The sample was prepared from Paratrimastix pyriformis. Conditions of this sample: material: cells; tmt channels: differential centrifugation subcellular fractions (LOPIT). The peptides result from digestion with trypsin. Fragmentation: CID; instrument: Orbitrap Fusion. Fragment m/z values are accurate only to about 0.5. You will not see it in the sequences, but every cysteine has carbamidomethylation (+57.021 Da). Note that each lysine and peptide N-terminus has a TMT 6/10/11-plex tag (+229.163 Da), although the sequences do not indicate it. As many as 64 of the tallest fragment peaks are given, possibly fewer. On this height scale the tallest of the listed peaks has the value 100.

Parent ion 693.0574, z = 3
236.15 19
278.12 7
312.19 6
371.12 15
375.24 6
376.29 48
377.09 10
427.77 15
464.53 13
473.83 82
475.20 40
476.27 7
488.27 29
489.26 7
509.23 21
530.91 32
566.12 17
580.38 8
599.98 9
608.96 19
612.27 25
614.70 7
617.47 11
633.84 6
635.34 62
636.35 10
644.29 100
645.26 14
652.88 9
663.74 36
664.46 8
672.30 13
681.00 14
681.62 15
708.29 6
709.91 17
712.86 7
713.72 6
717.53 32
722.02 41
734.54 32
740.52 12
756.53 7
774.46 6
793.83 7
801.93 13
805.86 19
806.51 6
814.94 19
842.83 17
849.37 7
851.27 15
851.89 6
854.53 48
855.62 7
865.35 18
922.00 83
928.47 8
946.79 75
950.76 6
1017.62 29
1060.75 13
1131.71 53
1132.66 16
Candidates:
* FPAVPIYNPDVCVK | 99%
Theoretical neutral mass: 2076.1484 Da
Error: +1.0 ppm
Intensity explained: 62%
Bond coverage: 9 of 13
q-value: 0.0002
Labelled peaks:
236.15 19 ?
278.12 7 ?
312.19 6 ?
371.12 15 ?
375.24 6 ?
376.29 48 y1
377.09 10 ?
427.77 15 ?
464.53 13 ?
473.83 82 y6^2
475.20 40 y2
476.27 7 y2+i
488.27 29 ?
489.26 7 ?
509.23 21 b7^2
530.91 32 y7^2
566.12 17 ?
580.38 8 ?
599.98 9 ?
608.96 19 ?
612.27 25 y8^2
614.70 7 ?
617.47 11 ?
633.84 6 ?
635.34 62 y3
636.35 10 y3+i
644.29 100 b4
645.26 14 b4+i
652.88 9 ?
663.74 36 ?
664.46 8 ?
672.30 13 b10^2
681.00 14 ?
681.62 15 ?
708.29 6 ?
709.91 17 ?
712.86 7 b11-18^2
713.72 6 ?
717.53 32 y10^2
722.02 41 b11^2
734.54 32 y4
740.52 12 ?
756.53 7 ?
774.46 6 ?
793.83 7 ?
801.93 13 b12^2
805.86 19 ?
806.51 6 ?
814.94 19 ?
842.83 17 ?
849.37 7 y5
851.27 15 y13^2 or b13^2
851.89 6 ?
854.53 48 b6
855.62 7 b6+i
865.35 18 ?
922.00 83 ?
928.47 8 y6-18
946.79 75 y6
950.76 6 ?
1017.62 29 b7
1060.75 13 y7
1131.71 53 b8
1132.66 16 b8+i